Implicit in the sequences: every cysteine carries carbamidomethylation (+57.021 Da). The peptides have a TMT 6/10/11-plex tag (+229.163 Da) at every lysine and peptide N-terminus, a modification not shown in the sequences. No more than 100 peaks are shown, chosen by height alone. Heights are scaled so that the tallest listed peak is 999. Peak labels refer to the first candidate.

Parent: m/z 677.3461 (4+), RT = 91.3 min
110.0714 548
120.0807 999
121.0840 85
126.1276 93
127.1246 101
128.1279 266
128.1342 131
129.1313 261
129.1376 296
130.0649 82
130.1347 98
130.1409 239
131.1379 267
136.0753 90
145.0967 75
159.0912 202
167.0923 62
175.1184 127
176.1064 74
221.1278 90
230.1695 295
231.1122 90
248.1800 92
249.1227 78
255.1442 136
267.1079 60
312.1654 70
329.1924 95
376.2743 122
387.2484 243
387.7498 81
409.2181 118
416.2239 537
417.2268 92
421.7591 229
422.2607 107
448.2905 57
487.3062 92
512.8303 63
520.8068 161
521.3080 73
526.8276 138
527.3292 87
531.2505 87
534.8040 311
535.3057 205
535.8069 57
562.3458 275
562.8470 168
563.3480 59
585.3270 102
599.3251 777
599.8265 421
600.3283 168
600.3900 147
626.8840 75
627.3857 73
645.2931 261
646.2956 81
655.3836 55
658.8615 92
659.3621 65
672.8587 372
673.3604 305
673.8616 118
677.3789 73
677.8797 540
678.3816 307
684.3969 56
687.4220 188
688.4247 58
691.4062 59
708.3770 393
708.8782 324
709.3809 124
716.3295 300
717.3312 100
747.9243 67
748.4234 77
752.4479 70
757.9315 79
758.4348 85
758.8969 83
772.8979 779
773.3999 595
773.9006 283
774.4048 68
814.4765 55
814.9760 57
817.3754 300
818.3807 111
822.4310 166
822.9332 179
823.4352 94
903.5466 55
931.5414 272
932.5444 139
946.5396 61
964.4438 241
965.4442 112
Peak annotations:
110.0714	immonium H
120.0807	immonium F
121.0840	immonium F isotope
126.1276	reporter
127.1246	reporter
128.1279	reporter
128.1342	reporter
129.1313	reporter
129.1376	reporter
130.1347	reporter
130.1409	reporter
131.1379	reporter
175.1184	y1
221.1278	int(FT-CO)
230.1695	whole tag
231.1122	int(FT-H2O)
249.1227	int(FT)
255.1442	y2-NH3
267.1079	int(HE)
312.1654	y3-NH3
329.1924	y3
416.2239	y4
417.2268	y4 isotope
487.3062	b3
531.2505	y5
534.8040	b8++
535.3057	b8++ isotope
535.8069	b8++ 2nd isotope
599.3251	b9++
599.8265	b9++ isotope
600.3283	b9++ 2nd isotope
600.3900	b4
645.2931	y6
646.2956	y6 isotope
672.8587	b10++
673.3604	b10++ isotope
673.8616	b10++ 2nd isotope
687.4220	b5
688.4247	b5 isotope
708.3770	b11++
708.8782	b11++ isotope
709.3809	b11++ 2nd isotope
716.3295	y7
717.3312	y7 isotope
772.8979	b12++
773.3999	b12++ isotope
773.9006	b12++ 2nd isotope
774.4048	b12++ 3rd isotope
817.3754	y8
818.3807	y8 isotope
822.4310	b13++
822.9332	b13++ isotope
823.4352	b13++ 2nd isotope
903.5466	a7
931.5414	b7
932.5444	b7 isotope
964.4438	y9
965.4442	y9 isotope
Top candidate: SLGISPFHEFAEVVFTANDSGPR
P(correct): 99%
PTMs: only the fixed ones | Formula: C120[13C]4H185N30[15N]O37 | Bond coverage: 18 of 22 | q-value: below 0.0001 | Protein's organism: Bos taurus | Precursor neutral mass: 2705.355 Da | Stretches of unproven order: S1-G3, P6-F7, G21-P22

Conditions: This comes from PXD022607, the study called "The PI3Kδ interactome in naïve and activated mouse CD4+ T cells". Taxon: Mus musculus. Conditions of this sample: material: CD4+ T cell blasts; extract: streptavidin affinity purification; mixed: p110δ-AviTag vs control pull-down, unstimulated vs TCR-stimulated. The protein sample was treated with trypsin for digestion. MS2 spectra: HCD, acquired on Q Exactive Plus.